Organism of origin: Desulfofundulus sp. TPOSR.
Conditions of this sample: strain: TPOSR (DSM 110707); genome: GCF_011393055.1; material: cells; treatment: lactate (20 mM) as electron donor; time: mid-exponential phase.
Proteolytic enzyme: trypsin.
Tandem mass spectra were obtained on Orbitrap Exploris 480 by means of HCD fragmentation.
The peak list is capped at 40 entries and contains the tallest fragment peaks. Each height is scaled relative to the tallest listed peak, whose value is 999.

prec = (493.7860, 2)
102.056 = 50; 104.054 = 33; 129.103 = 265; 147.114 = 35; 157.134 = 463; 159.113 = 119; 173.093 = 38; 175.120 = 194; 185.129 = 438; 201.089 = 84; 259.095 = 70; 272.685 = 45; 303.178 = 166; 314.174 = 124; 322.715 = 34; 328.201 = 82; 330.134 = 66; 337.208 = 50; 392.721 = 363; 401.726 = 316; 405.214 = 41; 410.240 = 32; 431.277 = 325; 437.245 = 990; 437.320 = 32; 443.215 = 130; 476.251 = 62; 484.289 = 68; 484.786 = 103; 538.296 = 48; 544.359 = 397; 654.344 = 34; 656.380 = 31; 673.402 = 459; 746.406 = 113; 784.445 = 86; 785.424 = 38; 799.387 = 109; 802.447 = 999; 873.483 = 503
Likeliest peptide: LAEEIKQR
Match confidence: high
PTMs: none; Molecular formula: C42H75N13O14; Monoisotopic mass: 985.5556 Da; Explained intensity: 85%; Cleavages seen: 7 of 7; Source protein: Histidine--tRNA ligase (hisS, A0A1M6IEE6); Location: 411-418
Explained peaks:
* 102.056 = imm(E)
* 157.134 = a2
* 173.093 = internal AE-CO
* 175.120 = y1
* 185.129 = b2
* 201.089 = internal AE
* 259.095 = internal EE
* 272.685 = y4²⁺
* 303.178 = y2
* 314.174 = b3
* 328.201 = y5-H2O²⁺
* 337.208 = y5²⁺
* 392.721 = y6-H2O²⁺
* 401.726 = y6²⁺
* 431.277 = y3
* 437.245 = y7²⁺
* 443.215 = b4
* 484.786 = p-H2O²⁺
* 544.359 = y4
* 656.380 = y5-NH3
* 673.402 = y5
* 785.424 = y6-NH3
* 802.447 = y6
* 873.483 = y7